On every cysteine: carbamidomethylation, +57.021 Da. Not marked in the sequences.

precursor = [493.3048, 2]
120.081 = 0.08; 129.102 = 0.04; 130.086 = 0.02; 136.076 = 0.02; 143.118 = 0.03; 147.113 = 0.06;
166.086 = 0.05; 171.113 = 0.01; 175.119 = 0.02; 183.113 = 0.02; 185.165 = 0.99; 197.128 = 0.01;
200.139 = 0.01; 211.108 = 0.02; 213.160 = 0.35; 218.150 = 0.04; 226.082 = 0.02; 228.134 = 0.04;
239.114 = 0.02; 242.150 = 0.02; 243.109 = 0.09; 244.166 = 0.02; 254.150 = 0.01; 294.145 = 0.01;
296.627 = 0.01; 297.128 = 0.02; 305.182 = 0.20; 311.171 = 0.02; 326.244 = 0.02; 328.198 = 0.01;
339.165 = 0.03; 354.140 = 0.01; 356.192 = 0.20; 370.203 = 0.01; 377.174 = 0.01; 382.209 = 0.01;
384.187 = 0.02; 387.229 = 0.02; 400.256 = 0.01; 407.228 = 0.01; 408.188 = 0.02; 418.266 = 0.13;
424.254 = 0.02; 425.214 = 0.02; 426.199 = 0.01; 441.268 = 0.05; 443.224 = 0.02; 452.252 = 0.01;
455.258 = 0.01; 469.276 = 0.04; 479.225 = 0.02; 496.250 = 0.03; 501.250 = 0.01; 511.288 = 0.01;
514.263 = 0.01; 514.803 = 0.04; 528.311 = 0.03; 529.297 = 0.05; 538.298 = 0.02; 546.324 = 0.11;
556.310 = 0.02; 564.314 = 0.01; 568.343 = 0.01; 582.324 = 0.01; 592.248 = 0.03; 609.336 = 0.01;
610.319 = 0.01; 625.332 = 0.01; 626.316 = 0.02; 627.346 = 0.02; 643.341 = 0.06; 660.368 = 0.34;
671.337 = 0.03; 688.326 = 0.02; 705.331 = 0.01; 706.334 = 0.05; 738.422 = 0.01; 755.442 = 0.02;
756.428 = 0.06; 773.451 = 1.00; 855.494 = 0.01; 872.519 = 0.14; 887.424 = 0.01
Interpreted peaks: 147.113 = y1 +K | 218.150 = y2 +A | 305.182 = y3 +S | 418.266 = y4 +L | 546.324 = y5 +Q | 660.368 = y6 +N | 773.451 = y7 +L | 387.229 = y7^2 | 872.519 = y8 +V | 213.160 = b2 +LV | 326.244 = b3 +L | 568.343 = b5 +NQ | 129.102 = y1-H2O | 130.086 = y1-NH3 | 200.139 = y2-H2O | 400.256 = y4-H2O | 528.311 = y5-H2O | 529.297 = y5-NH3 | 643.341 = y6-NH3 | 755.442 = y7-H2O | 756.428 = y7-NH3 | 855.494 = y8-NH3 | 185.165 = a2 | 228.134 = internal-LN | 242.150 = internal-QL | 243.109 = internal-NQ | 356.192 = internal-LNQ | 443.224 = internal-NQLS | 455.258 = internal-VLNQ | 469.276 = internal-LNQL
Sequences that fit:
* LVLNQLSAK	near certain
Elemental formula: C44H80N12O13 | Calculated monoisotopic mass: 984.5968 Da | Mass error: -1.8 ppm | Bond coverage: 8 of 8 | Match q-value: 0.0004

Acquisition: The digestion used trypsin. Data were collected on Orbitrap Fusion.